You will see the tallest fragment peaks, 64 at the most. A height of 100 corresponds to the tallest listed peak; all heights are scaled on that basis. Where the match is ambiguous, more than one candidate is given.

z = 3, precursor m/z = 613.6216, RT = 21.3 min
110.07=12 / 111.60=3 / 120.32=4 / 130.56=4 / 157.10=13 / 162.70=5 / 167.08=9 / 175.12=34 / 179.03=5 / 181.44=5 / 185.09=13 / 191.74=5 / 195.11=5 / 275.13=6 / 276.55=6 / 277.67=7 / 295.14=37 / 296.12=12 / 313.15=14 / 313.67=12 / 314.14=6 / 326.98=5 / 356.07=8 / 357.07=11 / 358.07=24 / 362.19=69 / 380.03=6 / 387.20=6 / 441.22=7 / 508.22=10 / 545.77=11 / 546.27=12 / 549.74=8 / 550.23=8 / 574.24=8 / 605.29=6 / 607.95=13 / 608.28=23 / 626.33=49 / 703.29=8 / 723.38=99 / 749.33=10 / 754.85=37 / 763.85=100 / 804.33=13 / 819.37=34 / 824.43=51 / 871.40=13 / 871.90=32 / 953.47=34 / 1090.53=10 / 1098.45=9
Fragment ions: 175.12 y1, 387.20 y3, 626.33 y6, 313.67 y6^2, 723.38 y7, 362.19 y7^2, 824.43 y8, 953.47 y9, 1090.53 y10, 545.77 y10^2, 763.85 y14^2, 871.40 y16^2, 185.09 b2, 313.15 b3, 749.33 b7, 508.22 b9^2, 605.29 y11-H2O^2, 754.85 y14-H2O^2, 819.37 y15-NH3^2, 167.08 b2-H2O, 295.14 b3-H2O, 296.12 b3-NH3, 1098.45 b10-H2O, 549.74 b10-H2O^2, 550.23 b10-NH3^2, 157.10 a2, 607.95 p-NH3^3, 195.11 internal PP, 574.24 internal PSDHH, 110.07 Imm-H, 608.28 p-NH3^3 iso1
Top candidate: PSQPSDHHETPPAAPDR 0.99
Mods: none
Formula: C77H115N25O28
Precursor mass error: +4.7 ppm
Protein match: Neural cell adhesion molecule L1-like protein (CHL1, O00533)
Protein positions: 697-713
Organism: Homo sapiens

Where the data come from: The sample derives from Homo sapiens. Precursors were fragmented using HCD.